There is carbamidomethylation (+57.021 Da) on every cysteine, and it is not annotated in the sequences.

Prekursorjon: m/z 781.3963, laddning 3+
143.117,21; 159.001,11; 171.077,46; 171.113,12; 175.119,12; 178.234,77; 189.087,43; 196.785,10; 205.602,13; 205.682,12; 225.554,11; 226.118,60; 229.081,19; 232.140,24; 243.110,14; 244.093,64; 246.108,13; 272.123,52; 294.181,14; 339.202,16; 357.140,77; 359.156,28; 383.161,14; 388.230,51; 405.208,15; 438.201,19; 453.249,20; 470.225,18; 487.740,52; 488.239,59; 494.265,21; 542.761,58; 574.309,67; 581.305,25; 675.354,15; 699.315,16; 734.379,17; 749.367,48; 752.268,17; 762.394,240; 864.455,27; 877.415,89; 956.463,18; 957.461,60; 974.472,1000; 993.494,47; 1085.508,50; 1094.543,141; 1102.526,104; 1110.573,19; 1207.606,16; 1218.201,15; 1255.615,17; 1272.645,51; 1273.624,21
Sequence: STTSPQLNQLGLQPDSTWGVGR 0.99
Mods: none | Monoisotopic mass: 2341.1662 Da | Order not shown by the fragments: S1-T2, T3-Q9, L10-L12, G19-V20
Peak labels:
143.117,21 <internal-LG-28>; 159.001,11 <?>; 171.077,46 <b2-18>; 171.113,12 <internal-LG>; 175.119,12 <y1>; 178.234,77 <?>; 189.087,43 <b2>; 196.785,10 <?>; 205.602,13 <?>; 205.682,12 <?>; 225.554,11 <?>; 226.118,60 <internal-PQ>; 229.081,19 <?>; 232.140,24 <y2>; 243.110,14 <internal-NQ>; 244.093,64 <?>; 246.108,13 <?>; 272.123,52 <b3-18>; 294.181,14 <?>; 339.202,16 <internal-PQL>; 357.140,77 <?>; 359.156,28 <b4-18>; 383.161,14 <?>; 388.230,51 <y4>; 405.208,15 <?>; 438.201,19 <?>; 453.249,20 <?>; 470.225,18 <?>; 487.740,52 <y9^2>; 488.239,59 <y9^2 iso1>; 494.265,21 <?>; 542.761,58 <y10-18^2>; 574.309,67 <y5>; 581.305,25 <internal-PQLNQ>; 675.354,15 <y6>; 699.315,16 <?>; 734.379,17 <?>; 749.367,48 <?>; 752.268,17 <?>; 762.394,240 <y7>; 864.455,27 <?>; 877.415,89 <y8>; 956.463,18 <y9-18>; 957.461,60 <b9>; 974.472,1000 <y9>; 993.494,47 <?>; 1085.508,50 <y10-17>; 1094.543,141 <?>; 1102.526,104 <y10>; 1110.573,19 <?>; 1207.606,16 <?>; 1218.201,15 <?>; 1255.615,17 <y12-17>; 1272.645,51 <?>; 1273.624,21 <?>

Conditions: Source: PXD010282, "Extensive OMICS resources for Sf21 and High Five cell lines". The study's record names Spodoptera frugiperda and Trichoplusia ni. Recorded for this sample: strain: High Five; material: cells; extract: tryptic peptides, high pH reversed-phase prefractionated; method: MaxQuant Andromeda peak list, HCD FTMS. Digestion protease: trypsin. Peaks come from MaxQuant's processed lists, in which most multiply charged fragments are given as 1+.